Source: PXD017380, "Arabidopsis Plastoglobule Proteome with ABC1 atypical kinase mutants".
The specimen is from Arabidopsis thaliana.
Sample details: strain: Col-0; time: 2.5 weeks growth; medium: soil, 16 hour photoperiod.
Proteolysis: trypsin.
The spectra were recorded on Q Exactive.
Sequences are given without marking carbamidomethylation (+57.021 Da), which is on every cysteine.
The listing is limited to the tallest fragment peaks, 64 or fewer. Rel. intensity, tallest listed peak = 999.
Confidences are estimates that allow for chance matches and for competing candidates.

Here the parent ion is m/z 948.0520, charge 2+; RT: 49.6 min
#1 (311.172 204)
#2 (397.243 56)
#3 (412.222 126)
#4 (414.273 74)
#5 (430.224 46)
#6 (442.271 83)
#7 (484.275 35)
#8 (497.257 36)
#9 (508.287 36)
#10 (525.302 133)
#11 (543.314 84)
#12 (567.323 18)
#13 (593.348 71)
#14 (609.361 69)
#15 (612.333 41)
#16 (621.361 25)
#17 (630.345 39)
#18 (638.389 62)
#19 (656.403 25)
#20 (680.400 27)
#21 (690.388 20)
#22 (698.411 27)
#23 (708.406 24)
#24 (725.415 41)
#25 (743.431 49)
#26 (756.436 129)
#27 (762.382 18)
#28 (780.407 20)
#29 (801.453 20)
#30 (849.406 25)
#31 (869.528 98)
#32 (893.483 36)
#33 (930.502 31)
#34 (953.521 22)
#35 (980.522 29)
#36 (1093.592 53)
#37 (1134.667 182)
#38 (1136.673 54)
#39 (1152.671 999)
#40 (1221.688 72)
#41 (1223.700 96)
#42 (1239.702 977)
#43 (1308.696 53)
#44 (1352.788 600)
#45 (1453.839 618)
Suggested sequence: none found
Neutral mass: 1894.089 Da